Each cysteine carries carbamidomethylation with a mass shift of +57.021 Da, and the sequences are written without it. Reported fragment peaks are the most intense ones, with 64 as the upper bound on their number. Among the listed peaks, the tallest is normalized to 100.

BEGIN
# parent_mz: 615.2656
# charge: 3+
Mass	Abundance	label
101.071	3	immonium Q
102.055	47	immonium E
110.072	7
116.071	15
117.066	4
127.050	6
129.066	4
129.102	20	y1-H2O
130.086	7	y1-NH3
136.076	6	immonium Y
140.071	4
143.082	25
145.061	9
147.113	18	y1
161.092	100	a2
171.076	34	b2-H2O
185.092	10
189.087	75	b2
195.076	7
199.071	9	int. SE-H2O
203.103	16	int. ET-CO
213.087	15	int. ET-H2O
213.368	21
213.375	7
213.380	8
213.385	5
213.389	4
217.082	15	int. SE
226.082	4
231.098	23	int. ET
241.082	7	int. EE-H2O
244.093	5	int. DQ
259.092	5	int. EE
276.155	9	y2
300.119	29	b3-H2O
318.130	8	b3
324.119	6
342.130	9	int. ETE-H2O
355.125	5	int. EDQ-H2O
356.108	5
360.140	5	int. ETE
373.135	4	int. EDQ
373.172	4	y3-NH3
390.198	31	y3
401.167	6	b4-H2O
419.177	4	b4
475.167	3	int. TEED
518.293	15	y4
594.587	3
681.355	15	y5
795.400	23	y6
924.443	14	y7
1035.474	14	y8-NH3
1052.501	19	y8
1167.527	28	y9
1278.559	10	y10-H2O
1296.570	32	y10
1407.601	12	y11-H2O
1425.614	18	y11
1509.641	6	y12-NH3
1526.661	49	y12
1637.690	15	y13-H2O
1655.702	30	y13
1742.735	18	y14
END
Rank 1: TSETEEDQENYKNEK [very high]
Mods: none; Elemental formula: C74H114N20O35; Calculated monoisotopic mass: 1842.7755 Da; Bonds covered: 14 of 14; Order not shown by the fragments: none

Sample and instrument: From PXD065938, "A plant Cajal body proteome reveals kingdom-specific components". Origin (species): Nicotiana benthamiana. Sample details: material: leaf; extract: streptavidin-enriched biotinylated proteins; treatment: biotin labelling; method: Q Exactive HF, top7; pooled peak list. The protein sample was treated with trypsin for digestion. The software merged each recognised isotope cluster into one peak at charge 1.